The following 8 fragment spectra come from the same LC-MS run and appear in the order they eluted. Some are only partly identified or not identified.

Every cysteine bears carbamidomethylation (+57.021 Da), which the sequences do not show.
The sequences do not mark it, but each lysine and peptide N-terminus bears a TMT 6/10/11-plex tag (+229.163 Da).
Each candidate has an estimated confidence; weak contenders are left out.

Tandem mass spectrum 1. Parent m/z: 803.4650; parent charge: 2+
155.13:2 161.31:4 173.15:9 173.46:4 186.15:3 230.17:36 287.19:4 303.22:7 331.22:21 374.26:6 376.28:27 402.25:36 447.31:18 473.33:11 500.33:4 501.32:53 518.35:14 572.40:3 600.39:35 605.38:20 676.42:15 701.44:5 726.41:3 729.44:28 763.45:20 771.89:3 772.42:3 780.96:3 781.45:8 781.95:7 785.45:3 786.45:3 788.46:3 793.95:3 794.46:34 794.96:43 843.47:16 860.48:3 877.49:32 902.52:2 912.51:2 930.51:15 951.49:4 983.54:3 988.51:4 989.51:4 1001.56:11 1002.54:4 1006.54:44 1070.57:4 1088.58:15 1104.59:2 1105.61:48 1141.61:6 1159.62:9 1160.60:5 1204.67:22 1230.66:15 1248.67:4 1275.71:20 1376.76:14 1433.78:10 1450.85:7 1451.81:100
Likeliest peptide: TVAVN[+0.9840]SQASAAK
Assignment confidence: 0.55
Lower-ranked matches: TVAVNSQ[+0.9840]AASAK (prob. 0.05); TAVVN[+0.9840]SQAASAK (prob. 0.05); something unlisted (prob. 0.35)
Labelled peaks (best match): 230.17 intact tag, 303.22 a1, 331.22 b1, 376.28 y1, 447.31 y2, 473.33 a3, 501.32 b3, 518.35 y3, 572.40 a4, 600.39 b4, 605.38 y4, 676.42 y5, 794.46 prec-H2O++, 794.96 prec-NH3++, 902.52 a7, 912.51 b7-H2O, 930.51 b7, 983.54 b8-H2O, 989.51 y8-NH3, 1001.56 b8, 1006.54 y8, 1070.57 b9-H2O, 1088.58 b9, 1105.61 y9, 1141.61 b10-H2O, 1159.62 b10, 1230.66 b11, 1275.71 y11

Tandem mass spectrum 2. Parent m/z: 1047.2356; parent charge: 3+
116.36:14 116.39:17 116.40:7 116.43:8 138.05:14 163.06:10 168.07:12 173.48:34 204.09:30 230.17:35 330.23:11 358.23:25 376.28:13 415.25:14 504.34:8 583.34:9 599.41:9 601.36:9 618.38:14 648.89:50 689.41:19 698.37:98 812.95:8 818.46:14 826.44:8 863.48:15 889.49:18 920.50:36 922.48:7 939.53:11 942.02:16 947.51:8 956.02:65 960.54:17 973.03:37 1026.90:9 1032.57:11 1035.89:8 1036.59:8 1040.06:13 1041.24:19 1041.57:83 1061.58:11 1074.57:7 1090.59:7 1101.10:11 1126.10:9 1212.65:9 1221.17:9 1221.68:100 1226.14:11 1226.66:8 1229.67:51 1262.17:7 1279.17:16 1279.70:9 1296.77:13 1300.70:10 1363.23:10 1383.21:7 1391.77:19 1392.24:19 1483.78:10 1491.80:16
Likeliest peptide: QGPAN[+0.9840]GALKPSGSTNAPATAAEANQK
Assignment confidence: 0.99
Mods: deamidation on N5
Chemical formula: C125[13C]12H226N35[15N]3O45
Intensity explained: 74%
Backbone bonds with an ion: 19 of 25
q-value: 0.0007
Protein: EF-hand domain-containing protein (CHLRE_17g724750v5, A8J6L6)
Taxon: Chlamydomonas reinhardtii
Labelled peaks: 230.17 intact tag, 330.23 a1, 358.23 b1, 376.28 y1, 415.25 b2, 504.34 y2, 583.34 b4, 599.41 GALK internal, 601.36 y3-NH3, 618.38 y3, 648.89 b9++, 689.41 y4, 698.37 b5, 812.95 b13++, 818.46 y5, 826.44 b7, 863.48 b14++, 889.49 y6, 920.50 b15++, 922.48 y17++, 939.53 b8, 947.51 b16-NH3++, 956.02 b16++, 960.54 y7, 1040.06 b18++, 1041.24 prec-H2O+++, 1041.57 prec-NH3+++, 1061.58 y8, 1090.59 b19++, 1101.10 y18++, 1126.10 b20++, 1212.65 y10-NH3, 1221.68 y21++, 1226.14 b22++, 1229.67 y10, 1279.17 y22++, 1296.77 b9, 1300.70 y11, 1363.23 y24++, 1383.21 y25-NH3++, 1391.77 y25++

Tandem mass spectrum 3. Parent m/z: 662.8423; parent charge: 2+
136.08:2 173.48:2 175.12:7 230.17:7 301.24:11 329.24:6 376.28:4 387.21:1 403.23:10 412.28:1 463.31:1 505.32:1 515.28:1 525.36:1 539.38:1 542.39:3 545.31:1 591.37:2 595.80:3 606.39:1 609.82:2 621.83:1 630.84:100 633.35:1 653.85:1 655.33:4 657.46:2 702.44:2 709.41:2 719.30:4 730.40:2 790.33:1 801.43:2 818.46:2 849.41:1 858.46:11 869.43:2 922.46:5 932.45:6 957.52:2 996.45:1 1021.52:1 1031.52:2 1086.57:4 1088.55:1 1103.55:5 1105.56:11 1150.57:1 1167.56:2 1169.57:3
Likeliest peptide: VM[+15.9949]LW[+31.9898]DVER
Assignment confidence: 0.85
Lower-ranked matches: something unlisted (prob. 0.15)
Mods: oxidation on M2 and dioxidation on W4
Chemical formula: C55[13C]4H94N13[15N]O18S
Intensity explained: 71%
Backbone bonds with an ion: 5 of 7
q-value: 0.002
Protein: Ion transport domain-containing protein (CHLRE_10g434600v5, A0A2K3DA34)
Taxon: Chlamydomonas reinhardtii
Labelled peaks: 175.12 y1, 230.17 intact tag, 301.24 a1, 329.24 b1, 403.23 y3, 412.28 b2-CH4SO, 630.84 prec-CH4SO++, 719.30 y5-NH3, 849.41 y6, 858.46 b5-CH4SO, 922.46 b5, 932.45 y7-CH4SO, 957.52 b6-CH4SO, 996.45 y7, 1021.52 b6, 1086.57 b7-CH4SO, 1150.57 b7

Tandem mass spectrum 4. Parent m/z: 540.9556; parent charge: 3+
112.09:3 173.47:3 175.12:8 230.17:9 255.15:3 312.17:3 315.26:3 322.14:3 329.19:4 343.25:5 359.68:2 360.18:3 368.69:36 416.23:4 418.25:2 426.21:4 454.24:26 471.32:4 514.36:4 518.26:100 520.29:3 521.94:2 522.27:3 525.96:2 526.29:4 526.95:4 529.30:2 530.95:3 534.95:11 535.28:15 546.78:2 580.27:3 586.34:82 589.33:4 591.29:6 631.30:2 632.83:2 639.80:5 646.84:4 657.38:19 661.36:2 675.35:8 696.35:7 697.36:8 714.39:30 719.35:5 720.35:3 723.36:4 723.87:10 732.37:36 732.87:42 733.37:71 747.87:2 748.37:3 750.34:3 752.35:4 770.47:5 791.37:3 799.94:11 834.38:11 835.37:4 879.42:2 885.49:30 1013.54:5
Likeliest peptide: unidentified

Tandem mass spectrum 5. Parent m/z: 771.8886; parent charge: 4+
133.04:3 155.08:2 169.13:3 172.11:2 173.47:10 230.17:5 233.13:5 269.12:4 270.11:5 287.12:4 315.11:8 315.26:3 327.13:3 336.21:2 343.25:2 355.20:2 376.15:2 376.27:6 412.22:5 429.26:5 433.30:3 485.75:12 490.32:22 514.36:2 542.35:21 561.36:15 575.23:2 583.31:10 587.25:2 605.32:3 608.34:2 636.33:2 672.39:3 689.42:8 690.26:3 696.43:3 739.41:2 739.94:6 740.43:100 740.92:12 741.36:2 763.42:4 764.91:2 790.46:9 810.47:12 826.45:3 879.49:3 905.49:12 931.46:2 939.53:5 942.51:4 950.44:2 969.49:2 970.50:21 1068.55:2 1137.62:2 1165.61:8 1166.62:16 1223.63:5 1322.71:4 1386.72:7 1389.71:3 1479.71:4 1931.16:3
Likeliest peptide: AQLPGNCPVGPDGLPGCPYN[+0.9840]TQAGGK
Assignment confidence: 0.99
Mods: deamidation on N20
Chemical formula: C127[13C]8H212N34[15N]2O42S2
Intensity explained: 48%
Backbone bonds with an ion: 16 of 25
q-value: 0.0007
Labelled peaks: 133.04 Imm-C(cam), 155.08 PG internal, 230.17 intact tag, 269.12 PGN internal, 270.11 GPD internal, 315.11 PGC internal, 327.13 GPDG internal, 376.15 PYN[+0.9840] internal, 376.27 y1, 429.26 b2, 433.30 y2, 490.32 y3, 514.36 a3, 542.35 b3, 561.36 y4, 575.23 PGCPY internal, 583.31 y9++, 672.39 y5-NH3, 689.42 y5, 690.26 PGCPYN[+0.9840] internal, 696.43 b5, 790.46 y6, 810.47 b6, 905.49 y7, 970.50 b7, 1068.55 y8, 1165.61 y9, 1166.62 b9, 1479.71 y12

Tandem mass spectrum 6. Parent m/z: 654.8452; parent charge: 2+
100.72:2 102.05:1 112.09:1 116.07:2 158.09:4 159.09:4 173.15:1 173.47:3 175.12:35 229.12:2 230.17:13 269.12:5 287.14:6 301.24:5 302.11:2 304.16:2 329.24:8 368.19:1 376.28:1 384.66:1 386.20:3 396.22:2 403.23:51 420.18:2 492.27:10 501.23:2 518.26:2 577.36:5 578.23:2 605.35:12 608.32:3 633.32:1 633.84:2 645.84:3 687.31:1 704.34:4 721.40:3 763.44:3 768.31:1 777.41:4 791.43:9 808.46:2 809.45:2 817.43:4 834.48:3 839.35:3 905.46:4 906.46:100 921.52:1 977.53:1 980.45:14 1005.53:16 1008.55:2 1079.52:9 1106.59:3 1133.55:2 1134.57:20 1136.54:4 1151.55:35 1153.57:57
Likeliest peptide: VM[+31.9898]LWDVER
Assignment confidence: 0.90
Mods: dioxidation on M2
Chemical formula: C55[13C]4H94N13[15N]O17S
Intensity explained: 68%
Backbone bonds with an ion: 7 of 7
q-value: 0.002
Protein: Ion transport domain-containing protein (CHLRE_10g434600v5, A0A2K3DA34)
Taxon: Chlamydomonas reinhardtii
Labelled peaks: 102.05 Imm-E, 112.09 Imm-R-NH3, 158.09 y1-NH3, 159.09 Imm-W, 175.12 y1, 229.12 VE internal, 230.17 intact tag, 287.14 y2-NH3, 301.24 a1, 302.11 WD internal, 304.16 y2, 329.24 b1, 386.20 y3-NH3, 403.23 y3, 492.27 b2, 501.23 y4-NH3, 518.26 y4, 577.36 a3, 578.23 M[+31.9898]LWD internal, 605.35 b3, 645.84 prec-H2O++, 687.31 y5-NH3, 704.34 y5, 763.44 a4, 791.43 b4, 817.43 y6, 906.46 b5, 977.53 a6, 980.45 y7, 1005.53 b6, 1134.57 b7

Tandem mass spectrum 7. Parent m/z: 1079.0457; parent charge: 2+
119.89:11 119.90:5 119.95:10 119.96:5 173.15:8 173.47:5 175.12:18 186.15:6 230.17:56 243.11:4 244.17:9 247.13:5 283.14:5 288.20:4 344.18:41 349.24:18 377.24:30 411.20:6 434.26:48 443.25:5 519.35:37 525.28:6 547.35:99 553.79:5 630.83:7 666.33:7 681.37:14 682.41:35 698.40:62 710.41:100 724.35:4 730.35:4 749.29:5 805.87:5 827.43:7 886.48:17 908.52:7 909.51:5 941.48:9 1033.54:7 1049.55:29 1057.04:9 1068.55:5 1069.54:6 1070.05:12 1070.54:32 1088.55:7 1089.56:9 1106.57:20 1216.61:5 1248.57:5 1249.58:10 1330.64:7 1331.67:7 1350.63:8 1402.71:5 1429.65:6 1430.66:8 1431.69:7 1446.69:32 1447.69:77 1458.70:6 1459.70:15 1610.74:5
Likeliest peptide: FGLYPTCFNEPANQLR isolated at M+1
Assignment confidence: 0.98
Mods: only the fixed ones
Chemical formula: C95[13C]4H147N24[15N]O27S
Intensity explained: 73%
Backbone bonds with an ion: 11 of 15
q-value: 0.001
Protein: Chitin-binding type-4 domain-containing protein (CHLRE_06g273100v5, A0A2K3DNH4)
Taxon: Chlamydomonas reinhardtii
Labelled peaks: 175.12 y1, 230.17 intact tag, 243.11 NQ internal, 283.14 PAN internal, 288.20 y2, 349.24 a1, 377.24 b1, 411.20 PANQ internal, 434.26 b2, 519.35 a3, 547.35 b3, 681.37 y6-NH3, 682.41 a4, 698.40 y6, 710.41 b4, 749.29 PTCFNE internal, 827.43 y7, 908.52 b6, 941.48 y8, 1068.55 b7, 1069.54 prec-H2O++, 1070.05 prec-NH3++, 1070.54 y9-H2O, 1088.55 y9, 1089.56 y9 iso1, 1248.57 y10, 1249.58 y10 iso1, 1429.65 y12-NH3, 1430.66 y12-NH3 iso1, 1446.69 y12, 1447.69 y12 iso1, 1458.70 b10

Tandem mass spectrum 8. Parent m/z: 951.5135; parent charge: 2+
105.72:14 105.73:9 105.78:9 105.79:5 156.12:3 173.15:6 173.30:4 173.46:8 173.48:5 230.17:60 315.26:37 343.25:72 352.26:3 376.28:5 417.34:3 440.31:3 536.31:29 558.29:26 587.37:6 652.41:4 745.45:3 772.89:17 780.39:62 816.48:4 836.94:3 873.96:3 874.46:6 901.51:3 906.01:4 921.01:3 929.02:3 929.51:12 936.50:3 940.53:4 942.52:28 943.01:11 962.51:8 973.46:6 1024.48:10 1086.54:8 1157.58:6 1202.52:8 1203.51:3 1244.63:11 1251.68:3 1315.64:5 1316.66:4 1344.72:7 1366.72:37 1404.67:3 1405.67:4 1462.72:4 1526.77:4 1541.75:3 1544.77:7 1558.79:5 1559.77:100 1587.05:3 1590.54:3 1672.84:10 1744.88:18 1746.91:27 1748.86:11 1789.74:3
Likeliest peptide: LPFASALATGADCK, carrying a sodium ion in place of a proton (+21.982 Da) at an undetermined site
Assignment confidence: 0.90
Labelled peaks: 230.17 intact tag, 315.26 a1, 343.25 b1, 376.28 y1, 440.31 b2, 536.31 y2, 587.37 b3, 745.45 b5, 780.39 y13++, 816.48 b6, 942.52 prec-H2O++, 943.01 prec-NH3++, 973.46 y7, 1086.54 y8, 1157.58 y9, 1315.64 y11, 1366.72 b12, 1462.72 y12, 1541.75 y13-H2O, 1559.77 y13

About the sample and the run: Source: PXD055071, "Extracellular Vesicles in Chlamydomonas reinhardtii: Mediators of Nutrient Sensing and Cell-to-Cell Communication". Material from Chlamydomonas reinhardtii was analysed. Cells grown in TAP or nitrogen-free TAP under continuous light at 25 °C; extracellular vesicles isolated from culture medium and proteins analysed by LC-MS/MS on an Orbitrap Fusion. Sample details: material: extracellular vesicles from culture medium. Protease used: trypsin. How were the spectra acquired? On Orbitrap Fusion, using HCD.